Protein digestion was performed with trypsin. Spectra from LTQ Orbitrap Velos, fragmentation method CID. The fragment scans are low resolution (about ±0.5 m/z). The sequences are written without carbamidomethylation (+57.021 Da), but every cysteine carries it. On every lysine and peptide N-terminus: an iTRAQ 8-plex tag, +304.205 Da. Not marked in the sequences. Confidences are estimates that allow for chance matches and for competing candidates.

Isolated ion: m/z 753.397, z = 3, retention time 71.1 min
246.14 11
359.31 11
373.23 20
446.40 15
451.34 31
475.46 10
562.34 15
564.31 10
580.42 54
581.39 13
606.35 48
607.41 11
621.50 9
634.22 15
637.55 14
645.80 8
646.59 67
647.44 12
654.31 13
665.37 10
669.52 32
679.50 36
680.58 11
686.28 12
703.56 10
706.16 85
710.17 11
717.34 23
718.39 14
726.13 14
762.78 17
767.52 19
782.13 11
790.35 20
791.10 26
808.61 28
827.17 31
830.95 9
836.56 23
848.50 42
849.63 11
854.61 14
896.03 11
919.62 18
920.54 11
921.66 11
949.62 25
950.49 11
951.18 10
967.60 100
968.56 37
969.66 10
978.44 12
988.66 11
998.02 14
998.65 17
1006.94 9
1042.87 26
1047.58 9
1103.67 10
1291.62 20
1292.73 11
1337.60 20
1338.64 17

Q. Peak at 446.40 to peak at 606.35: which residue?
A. The two peaks differ by 159.95; this matches cysteine (C) with carbamidomethylation, residue mass 160.03.

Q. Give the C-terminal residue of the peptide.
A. It is arginine (R).

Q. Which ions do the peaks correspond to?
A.
246.14: y2
359.31: y3
446.40: y4
606.35: y5
848.50: y7
919.62: y8
1047.58: y9
1291.62: y11
646.59: y11++
654.31: b3
767.52: b4
854.61: b5
967.60: b6
706.16: b10++
762.78: b11++
827.17: b12++
1042.87: b16++
451.34: y8-H2O++
637.55: y11-H2O++
836.56: b5-H2O
949.62: b6-H2O
998.02: b15-H2O++
607.41: y5 13C
849.63: y7 13C
920.54: y8 13C
968.56: b6 13C
1292.73: y11 13C

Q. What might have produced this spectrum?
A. SDFLSLPFQAIECSLAR
Confidence: almost certain

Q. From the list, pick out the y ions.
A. y2, y3, y4, y5, y7, y8, y9 and y11.